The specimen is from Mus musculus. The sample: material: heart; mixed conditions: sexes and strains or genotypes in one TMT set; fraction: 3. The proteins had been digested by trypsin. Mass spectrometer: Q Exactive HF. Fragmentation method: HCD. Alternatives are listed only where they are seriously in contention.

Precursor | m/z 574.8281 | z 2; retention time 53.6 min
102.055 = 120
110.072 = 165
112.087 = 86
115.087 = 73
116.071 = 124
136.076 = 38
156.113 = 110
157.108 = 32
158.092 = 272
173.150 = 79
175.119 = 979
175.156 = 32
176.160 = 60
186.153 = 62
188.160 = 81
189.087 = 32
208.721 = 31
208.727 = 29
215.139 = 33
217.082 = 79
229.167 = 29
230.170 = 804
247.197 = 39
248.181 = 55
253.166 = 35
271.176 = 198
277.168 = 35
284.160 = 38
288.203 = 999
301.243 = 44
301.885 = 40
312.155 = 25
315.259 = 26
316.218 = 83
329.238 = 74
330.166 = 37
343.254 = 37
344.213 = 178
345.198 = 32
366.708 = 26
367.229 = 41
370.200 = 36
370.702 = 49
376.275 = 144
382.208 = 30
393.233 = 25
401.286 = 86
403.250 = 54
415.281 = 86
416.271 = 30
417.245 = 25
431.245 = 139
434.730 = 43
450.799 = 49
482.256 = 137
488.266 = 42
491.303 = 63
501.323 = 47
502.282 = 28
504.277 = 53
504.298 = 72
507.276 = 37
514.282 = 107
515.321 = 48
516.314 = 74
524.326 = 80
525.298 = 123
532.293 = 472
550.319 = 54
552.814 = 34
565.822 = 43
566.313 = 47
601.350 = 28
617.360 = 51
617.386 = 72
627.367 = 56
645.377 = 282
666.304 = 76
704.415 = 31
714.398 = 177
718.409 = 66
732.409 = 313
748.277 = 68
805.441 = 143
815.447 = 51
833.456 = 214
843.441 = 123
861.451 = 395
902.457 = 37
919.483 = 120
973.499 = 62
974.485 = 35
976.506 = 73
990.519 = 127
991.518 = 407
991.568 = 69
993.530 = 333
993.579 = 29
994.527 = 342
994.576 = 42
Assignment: [TMT6plex]-NSTISELR
Assignment confidence: firm
Next best: n/a
Chemical formula: C45[13C]4H86N13[15N]O17; Theoretical neutral mass: 1147.6400 Da; Backbone bonds with an ion: 7 of 7; From protein: Desmoplakin (Dsp, E9Q557); Species: Mus musculus; Measured neutral mass: 1147.642 Da; Residues whose order the peaks leave open: none
Peak annotations: 288.203 is y2, 175.119 is y1, 230.170 is intact tag, 532.293 is b3, 861.451 is b6, 732.409 is b5, 645.377 is b4, 158.092 is y1-NH3, 833.456 is a6, 271.176 is y2-NH3, 344.213 is b1, 714.398 is b5-H2O, 805.441 is y7, 431.245 is b2, 843.441 is b6-H2O, 102.055 is imm(E), 514.282 is b3-H2O, 112.087 is imm(R-NH3), 316.218 is a1, 217.082 is int. SE, 504.298 is a3, 617.386 is a4, 718.409 is y6, 627.367 is b4-H2O, 403.250 is a2, 504.277 is y4, 617.360 is y5, 566.313 is precursor-NH3²⁺, 565.822 is precursor-H2O²⁺, 330.166 is int. ISE, 215.139 is int. TI, 157.108 is y1-H2O, 189.087 is int. ST, 704.415 is a5, 312.155 is int. ISE-H2O, 417.245 is y3